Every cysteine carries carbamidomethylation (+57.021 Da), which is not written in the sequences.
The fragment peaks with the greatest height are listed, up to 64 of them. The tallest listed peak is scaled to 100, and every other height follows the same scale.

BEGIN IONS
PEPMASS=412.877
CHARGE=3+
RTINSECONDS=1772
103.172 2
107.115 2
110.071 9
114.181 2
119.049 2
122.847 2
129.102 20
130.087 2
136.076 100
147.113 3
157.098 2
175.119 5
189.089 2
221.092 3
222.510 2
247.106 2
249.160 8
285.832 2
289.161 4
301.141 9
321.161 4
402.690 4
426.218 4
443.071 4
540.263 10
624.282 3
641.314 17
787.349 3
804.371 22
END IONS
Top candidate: LYGVYTNHNR
Reliability: almost certain
Not ruled out: none in contention
Calculated mass: 1235.6047 Da
Intensity explained: 86%
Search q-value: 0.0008
From protein: TonB-dependent receptor (HMPREF9195_01550, A0AA87NL83)
Location: 229-238
Precursor neutral mass: 1235.609 Da
Order not shown by the fragments: L1-V4
Peak annotations: Imm-H = 110.071, int(GV-CO) = 129.102, Imm-Y = 136.076, int(GV) = 157.098, y(1) = 175.119, int(YG) = 221.092, a(2) = 249.160, y(2) = 289.161, y(5)²⁺ = 321.161, y(6)²⁺ = 402.690, y(3) = 426.218, y(4) = 540.263, y(5)-NH3 = 624.282, y(5) = 641.314, y(6)-NH3 = 787.349, y(6) = 804.371

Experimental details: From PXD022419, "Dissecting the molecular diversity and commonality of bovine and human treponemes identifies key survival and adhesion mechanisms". Sample details: material: cell pellet. The proteins were cleaved with trypsin. The mass spectrometer was Q Exactive.